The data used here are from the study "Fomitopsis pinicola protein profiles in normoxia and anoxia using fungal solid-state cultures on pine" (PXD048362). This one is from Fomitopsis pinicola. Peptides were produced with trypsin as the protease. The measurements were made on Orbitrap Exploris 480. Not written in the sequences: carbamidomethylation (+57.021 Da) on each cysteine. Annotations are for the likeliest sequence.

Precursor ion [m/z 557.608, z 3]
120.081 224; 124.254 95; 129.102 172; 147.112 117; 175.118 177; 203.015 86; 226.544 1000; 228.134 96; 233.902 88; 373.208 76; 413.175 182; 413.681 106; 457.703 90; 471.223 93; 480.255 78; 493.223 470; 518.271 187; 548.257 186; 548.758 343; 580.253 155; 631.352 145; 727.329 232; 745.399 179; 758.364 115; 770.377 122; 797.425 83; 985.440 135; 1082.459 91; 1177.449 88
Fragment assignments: 175.118 [y1], 518.271 [y4], 631.352 [y5], 745.399 [y6], 373.208 [y6^2], 580.253 [b4], 727.329 [b5], 120.081 [imm. F]
Putative peptide: RYEMFAQNLQQSR
Probability correct: 99%
Formula: C71H111N23O22S
Theoretical neutral mass: 1669.7995 Da
Intensity explained: 26%
Bonds covered: 6 of 12
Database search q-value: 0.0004
Stretches of unproven order: R1-M4, A6-Q7, Q10-S12